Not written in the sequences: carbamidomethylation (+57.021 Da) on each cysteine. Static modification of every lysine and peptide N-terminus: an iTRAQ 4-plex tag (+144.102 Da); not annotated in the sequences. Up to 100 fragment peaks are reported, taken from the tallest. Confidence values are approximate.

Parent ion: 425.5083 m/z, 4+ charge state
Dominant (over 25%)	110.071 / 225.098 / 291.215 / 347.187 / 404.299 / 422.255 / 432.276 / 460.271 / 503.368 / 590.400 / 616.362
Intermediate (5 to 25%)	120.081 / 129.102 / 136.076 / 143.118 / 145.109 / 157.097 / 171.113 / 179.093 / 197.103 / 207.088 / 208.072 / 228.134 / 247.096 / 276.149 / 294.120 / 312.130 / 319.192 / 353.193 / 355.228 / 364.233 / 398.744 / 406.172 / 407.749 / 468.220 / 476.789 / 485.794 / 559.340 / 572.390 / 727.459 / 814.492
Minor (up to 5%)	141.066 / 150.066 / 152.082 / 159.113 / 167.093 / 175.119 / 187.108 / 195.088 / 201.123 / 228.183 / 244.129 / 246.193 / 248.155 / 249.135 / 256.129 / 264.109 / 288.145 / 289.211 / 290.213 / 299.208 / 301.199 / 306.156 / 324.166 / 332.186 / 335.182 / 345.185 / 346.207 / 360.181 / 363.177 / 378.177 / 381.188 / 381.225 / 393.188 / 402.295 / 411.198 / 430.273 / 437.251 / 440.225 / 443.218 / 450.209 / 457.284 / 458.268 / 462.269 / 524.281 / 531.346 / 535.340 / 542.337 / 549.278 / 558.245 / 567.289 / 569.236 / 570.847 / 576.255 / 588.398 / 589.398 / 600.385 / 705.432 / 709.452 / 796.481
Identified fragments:
460.271 b3
291.215 y1
590.400 y4
347.187 b2
404.299 y2
432.276 a3
225.098 internal-SH
110.071 imm. H
503.368 y3
616.362 b5
143.118 internal-GL-CO
364.233 y5++
129.102 internal-VG-CO
485.794 y8++
276.149 b1
407.749 y6++
355.228 y5-H2O++
145.109 whole tag
814.492 y6
197.103 internal-SH-CO
727.459 y5
398.744 y6-H2O++
559.340 b4
228.134 internal-GLG
312.130 internal-SHS
171.113 internal-GL
476.789 y8-H2O++
294.120 internal-SHS-H2O
319.192 a2
157.097 internal-VG
572.390 y4-H2O
207.088 internal-SH-H2O
248.155 a1
570.847 y10++
531.346 a4
381.188 internal-GVSH
411.198 internal-VSHS
324.166 internal-VSH
457.284 y7++
187.108 internal-VS
159.113 internal-VS-CO
244.129 internal-GVS
542.337 y9++
306.156 internal-VSH-H2O
796.481 y6-H2O
709.452 y5-H2O
437.251 internal-HSVL
Suggested sequence: MALVGLGVSHSVLK
Match confidence: near certain
Modifications: only the fixed ones
Molecular formula: C71[13C]6H135N19[15N]2O19S
Share of listed intensity explained: 79%
Bonds covered: 13 of 13
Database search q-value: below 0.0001
Source protein: Cytochrome b-c1 complex subunit 2, mitochondrial (Uqcrc2, Q9DB77)
Neutral mass: 1698.004 Da
Stretches of unproven order: none

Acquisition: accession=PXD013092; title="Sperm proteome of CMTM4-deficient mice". The sample under study is from Mus musculus. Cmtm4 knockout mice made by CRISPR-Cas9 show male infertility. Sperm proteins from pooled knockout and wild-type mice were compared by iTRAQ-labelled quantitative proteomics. Conditions of this sample: material: sperm; itraq mix: Cmtm4 knockout and wild type. Proteolysis: trypsin. Tandem mass spectra were obtained on Q Exactive.